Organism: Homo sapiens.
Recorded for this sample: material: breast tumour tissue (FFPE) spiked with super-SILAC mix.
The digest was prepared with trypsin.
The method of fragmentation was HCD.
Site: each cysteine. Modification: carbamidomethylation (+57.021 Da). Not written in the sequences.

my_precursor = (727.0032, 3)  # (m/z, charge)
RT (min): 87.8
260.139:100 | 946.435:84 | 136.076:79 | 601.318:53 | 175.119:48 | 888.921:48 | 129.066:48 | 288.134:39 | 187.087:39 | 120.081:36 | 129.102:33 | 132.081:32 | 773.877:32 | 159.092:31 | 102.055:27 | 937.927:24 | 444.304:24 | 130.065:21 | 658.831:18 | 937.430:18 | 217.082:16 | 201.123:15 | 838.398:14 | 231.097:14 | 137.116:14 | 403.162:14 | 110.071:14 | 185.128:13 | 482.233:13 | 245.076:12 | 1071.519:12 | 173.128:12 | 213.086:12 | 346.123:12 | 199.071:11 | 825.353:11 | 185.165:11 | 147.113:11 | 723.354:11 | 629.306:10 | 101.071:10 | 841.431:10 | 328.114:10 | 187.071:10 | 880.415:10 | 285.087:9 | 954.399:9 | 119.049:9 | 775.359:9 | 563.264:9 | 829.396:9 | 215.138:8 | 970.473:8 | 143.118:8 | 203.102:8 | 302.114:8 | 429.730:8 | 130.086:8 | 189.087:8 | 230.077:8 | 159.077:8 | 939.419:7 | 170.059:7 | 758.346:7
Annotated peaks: [(175.119, "y1 +R"), (444.304, "y3 +LR"), (429.730, "y7++"), (601.318, "y10++ +LTE"), (658.831, "y11++ +D"), (723.354, "y12++ +E"), (773.877, "y13++ +T"), (838.398, "y14++ +E"), (888.921, "y15++ +T"), (946.435, "y16++ +D"), (288.134, "b2 +TW"), (403.162, "b3 +D"), (841.431, "y7-NH3"), (970.473, "y8-NH3"), (1071.519, "y9-NH3"), (829.396, "y14-H2O++"), (880.415, "y15-NH3++"), (937.430, "y16-H2O++"), (937.927, "y16-NH3++"), (260.139, "a2"), (189.087, "internal DT-CO"), (199.071, "internal DT-H2O"), (203.102, "internal TE-CO"), (213.086, "internal TE-H2O"), (215.138, "internal LT"), (217.082, "internal DT"), (231.097, "internal TE"), (245.076, "internal ED"), (302.114, "internal WD"), (328.114, "internal DTE-H2O"), (346.123, "internal DTE"), (101.071, "imm Q"), (102.055, "imm E"), (159.092, "imm W")]
Possible sequences:
- TWDTETEDLTENGQDLRR (very high, 99%)
Molecular formula: C89H139N27O37; Theoretical neutral mass: 2177.9825 Da; Precursor error: +2.4 ppm; Protein: MHC class I polypeptide-related sequence B (MICB, Q29980); Protein positions: 81-98